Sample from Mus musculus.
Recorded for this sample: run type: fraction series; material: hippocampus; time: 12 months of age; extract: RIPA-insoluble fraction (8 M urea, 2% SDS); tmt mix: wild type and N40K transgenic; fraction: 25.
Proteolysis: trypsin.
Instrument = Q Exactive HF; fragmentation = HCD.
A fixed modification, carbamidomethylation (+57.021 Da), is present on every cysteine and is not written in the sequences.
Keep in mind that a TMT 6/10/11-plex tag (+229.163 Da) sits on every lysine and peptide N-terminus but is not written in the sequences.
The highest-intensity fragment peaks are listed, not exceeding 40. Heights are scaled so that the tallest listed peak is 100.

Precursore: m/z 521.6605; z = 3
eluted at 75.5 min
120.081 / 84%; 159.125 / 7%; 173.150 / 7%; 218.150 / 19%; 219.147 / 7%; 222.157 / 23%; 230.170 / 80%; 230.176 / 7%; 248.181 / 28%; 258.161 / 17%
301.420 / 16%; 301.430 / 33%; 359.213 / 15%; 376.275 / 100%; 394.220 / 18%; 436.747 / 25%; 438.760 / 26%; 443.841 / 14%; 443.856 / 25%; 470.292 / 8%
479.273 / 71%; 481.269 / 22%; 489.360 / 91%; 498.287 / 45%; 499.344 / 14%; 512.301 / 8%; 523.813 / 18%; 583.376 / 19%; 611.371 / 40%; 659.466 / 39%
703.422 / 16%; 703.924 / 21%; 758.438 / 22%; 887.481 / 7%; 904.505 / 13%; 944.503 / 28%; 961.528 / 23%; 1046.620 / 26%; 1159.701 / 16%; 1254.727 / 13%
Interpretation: ERLFEGIIK, probability 99%
Mass error: -0.1 ppm; Backbone bonds with an ion: 6 of 8; Organism: Mus musculus; Stretches of unproven order: L3-E5
What each peak is:
y1 376.275
y2 489.360
y4 659.466
b1 359.213
b2 2+ 258.161
b5 904.505
b6 961.528
b6 2+ 481.269
b2-NH3 498.287
b3-NH3 611.371
b4-NH3 758.438
b5-NH3 887.481
b6-NH3 944.503
imm(F) 120.081
tag ion 230.170